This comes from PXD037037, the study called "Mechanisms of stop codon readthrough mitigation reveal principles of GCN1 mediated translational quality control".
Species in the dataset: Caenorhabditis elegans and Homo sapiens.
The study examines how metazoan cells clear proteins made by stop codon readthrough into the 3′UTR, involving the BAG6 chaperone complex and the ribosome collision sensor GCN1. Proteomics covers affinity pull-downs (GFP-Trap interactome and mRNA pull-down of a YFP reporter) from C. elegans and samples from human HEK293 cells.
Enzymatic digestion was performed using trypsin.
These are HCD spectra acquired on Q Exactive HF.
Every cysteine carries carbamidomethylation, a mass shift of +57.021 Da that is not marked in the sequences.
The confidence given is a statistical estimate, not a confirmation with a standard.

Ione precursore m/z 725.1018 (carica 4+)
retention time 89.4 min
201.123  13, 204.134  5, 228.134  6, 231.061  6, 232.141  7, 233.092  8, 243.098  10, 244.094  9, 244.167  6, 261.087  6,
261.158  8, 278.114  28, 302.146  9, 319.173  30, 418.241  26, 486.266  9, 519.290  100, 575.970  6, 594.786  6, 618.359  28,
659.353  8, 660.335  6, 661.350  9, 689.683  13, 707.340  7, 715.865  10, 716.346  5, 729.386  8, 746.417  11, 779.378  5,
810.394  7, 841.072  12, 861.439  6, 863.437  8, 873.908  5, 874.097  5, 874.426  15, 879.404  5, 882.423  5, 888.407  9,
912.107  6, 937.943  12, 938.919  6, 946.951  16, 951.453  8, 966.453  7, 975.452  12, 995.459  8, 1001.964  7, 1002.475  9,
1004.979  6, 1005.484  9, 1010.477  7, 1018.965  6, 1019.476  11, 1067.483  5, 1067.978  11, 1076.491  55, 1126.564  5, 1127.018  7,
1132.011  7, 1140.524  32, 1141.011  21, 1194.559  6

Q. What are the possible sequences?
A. YNVSIRFPNNREEGSEGSDQVTVSGR
Estimated confidence: 0.99

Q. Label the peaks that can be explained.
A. 201.123 [internal-SI], 228.134 [internal-QV], 232.141 [y2], 244.094 [internal-DQ], 261.087 [b2-NH3], 278.114 [b2], 302.146 [y3-NH3], 319.173 [y3], 418.241 [y4], 519.290 [y5], 594.786 [b10-NH3²⁺], 618.359 [y6], 729.386 [y7-NH3], 746.417 [y7], 810.394 [b13²⁺], 841.072 [y23³⁺], 861.439 [y8], 863.437 [b7-NH3], 873.908 [b15-NH3²⁺], 874.097 [y24³⁺], 874.426 [y24³⁺ 13C], 882.423 [b15²⁺], 912.107 [y25³⁺], 937.943 [b16-H2O²⁺], 946.951 [b16²⁺], 966.453 [b17-H2O²⁺], 975.452 [b17²⁺], 1018.965 [b18²⁺], 1067.483 [b19-H2O²⁺], 1067.978 [b19-NH3²⁺], 1076.491 [b19²⁺], 1132.011 [b20-NH3²⁺], 1140.524 [b20²⁺]

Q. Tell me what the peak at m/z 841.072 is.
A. The ion y23³⁺ accounts for m/z 841.072: the last 23 residues (SIRFPNNREEGSEGSDQVTVSGR), charge 3+.

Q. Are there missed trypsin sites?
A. Number missed: 2, directly after R6 and R11.

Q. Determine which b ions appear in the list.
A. b2, b13, b15, b16, b17, b18, b19 and b20.